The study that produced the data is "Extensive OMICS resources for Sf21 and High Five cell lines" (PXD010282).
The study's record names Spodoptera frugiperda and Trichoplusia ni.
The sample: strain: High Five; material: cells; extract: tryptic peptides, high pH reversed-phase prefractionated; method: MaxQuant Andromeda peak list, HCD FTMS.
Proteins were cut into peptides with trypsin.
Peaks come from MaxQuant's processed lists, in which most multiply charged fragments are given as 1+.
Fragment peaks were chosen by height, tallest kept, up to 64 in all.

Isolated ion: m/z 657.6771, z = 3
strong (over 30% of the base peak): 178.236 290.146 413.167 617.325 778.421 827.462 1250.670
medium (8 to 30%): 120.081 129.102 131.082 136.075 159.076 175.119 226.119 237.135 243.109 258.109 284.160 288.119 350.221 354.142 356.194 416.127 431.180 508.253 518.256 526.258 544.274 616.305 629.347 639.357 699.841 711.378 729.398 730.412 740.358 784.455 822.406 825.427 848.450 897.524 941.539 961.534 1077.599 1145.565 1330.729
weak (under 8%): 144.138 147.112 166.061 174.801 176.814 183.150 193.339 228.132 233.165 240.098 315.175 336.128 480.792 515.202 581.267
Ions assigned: 175.119 y1 +R, 290.146 y2 +D, 518.256 y4 +LD, 617.325 y5 +V, 730.412 y6 +L, 827.462 y7 +P, 1330.729 y11, 778.421 y13^2+ +PQ, 159.076 b2 +SA, 288.119 b3 +E, 131.082 a2, 616.305 internal-PQFDK, 729.398 internal-PQFDKL, 120.081 F immonium
Sequence: SAEQPQFDKLPLVLDDR
Chance of being right: 0.99
Could also be: nothing close
Modifications: none; Calculated monoisotopic mass: 1970.0109 Da; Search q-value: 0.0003; Residues the ladder does not order: S1-A2, P5-Q6, F7-L10, L14-D15